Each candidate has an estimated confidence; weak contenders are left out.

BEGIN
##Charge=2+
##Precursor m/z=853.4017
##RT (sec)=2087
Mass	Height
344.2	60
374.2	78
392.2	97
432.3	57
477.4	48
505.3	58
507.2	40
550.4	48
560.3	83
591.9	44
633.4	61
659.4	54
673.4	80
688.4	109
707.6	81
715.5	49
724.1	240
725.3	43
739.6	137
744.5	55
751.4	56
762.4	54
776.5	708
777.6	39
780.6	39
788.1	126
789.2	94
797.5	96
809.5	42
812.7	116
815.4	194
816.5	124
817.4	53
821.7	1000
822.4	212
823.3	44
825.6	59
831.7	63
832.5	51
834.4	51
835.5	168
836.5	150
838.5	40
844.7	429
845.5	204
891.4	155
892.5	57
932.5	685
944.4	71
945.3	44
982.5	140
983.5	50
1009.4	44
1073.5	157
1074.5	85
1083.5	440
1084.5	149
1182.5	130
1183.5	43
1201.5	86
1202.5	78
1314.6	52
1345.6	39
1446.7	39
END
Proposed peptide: MPYLKEEPYFGM[Oxidation]GK
P(correct): 0.99
Competing matches: none
Modifications: oxidation on M12; Molecular formula: C79H116N16O22S2; Calculated mass: 1704.7892 Da; Cleavages seen: 7 of 13; Precursor neutral mass: 1704.789 Da; Order not fixed by the main ion series: P8-K14
Marked peaks: y7 at 815.4, y8 at 944.4, y9 at 1073.5, y10 at 1201.5, y11 at 1314.6, y12^2 at 739.6, y13^2 at 788.1, b3 at 392.2, b4 at 505.3, b5 at 633.4, b6 at 762.4, b7 at 891.4, b3-H2O at 374.2, b6-H2O at 744.5, a4 at 477.4, precursor-H2O^2 at 844.7, y7+i at 816.5, b7+i at 892.5, y8+i at 945.3, y9+i at 1074.5, y10+i at 1202.5

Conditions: Which instrument and fragmentation? Orbitrap Fusion ETD and CID. The fragment scans are low resolution (about ±0.5 m/z). No biological sample was used; the peptides were synthesised.